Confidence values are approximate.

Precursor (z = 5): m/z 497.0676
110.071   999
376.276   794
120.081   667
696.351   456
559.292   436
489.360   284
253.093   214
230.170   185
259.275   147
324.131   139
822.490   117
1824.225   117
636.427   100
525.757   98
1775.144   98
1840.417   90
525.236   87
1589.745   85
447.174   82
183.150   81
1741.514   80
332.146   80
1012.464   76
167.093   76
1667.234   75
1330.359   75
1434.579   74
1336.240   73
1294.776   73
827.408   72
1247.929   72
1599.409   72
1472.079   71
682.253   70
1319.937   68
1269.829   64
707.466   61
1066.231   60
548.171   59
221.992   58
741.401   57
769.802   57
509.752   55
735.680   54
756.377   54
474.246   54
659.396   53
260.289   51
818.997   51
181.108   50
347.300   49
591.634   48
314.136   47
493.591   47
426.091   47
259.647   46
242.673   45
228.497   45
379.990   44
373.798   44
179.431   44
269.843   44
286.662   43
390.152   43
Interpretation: [TMT6plex]-VDDHHDAPIVGHHDAFLK[TMT6plex] - high, 90%
Molecular formula: C106[13C]8H171N29[15N]2O31 | Calculated mass: 2480.2966 Da | Mass error: +2.0 ppm | Intensity explained: 59% | Backbone bonds with an ion: 7 of 17 | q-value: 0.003 | Observed mass: 2480.302 Da | Stretches of unproven order: V1-D3, H5-H13
Explained peaks: 110.071 = immonium H; 120.081 = immonium F; 230.170 = cleaved tag; 253.093 = int(DH); 324.131 = int(HDA); 332.146 = int(GHH); 376.276 = y(1); 390.152 = int(DHH); 447.174 = int(GHHD); 489.360 = y(2); 559.292 = b(3); 636.427 = y(3); 696.351 = b(4); 707.466 = y(4); 822.490 = y(5)

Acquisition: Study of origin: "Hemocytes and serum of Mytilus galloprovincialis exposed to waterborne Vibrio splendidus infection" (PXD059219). In terms of species, the sample is from Mytilus galloprovincialis. Proteins were digested with trypsin. Measured on LTQ Orbitrap Elite.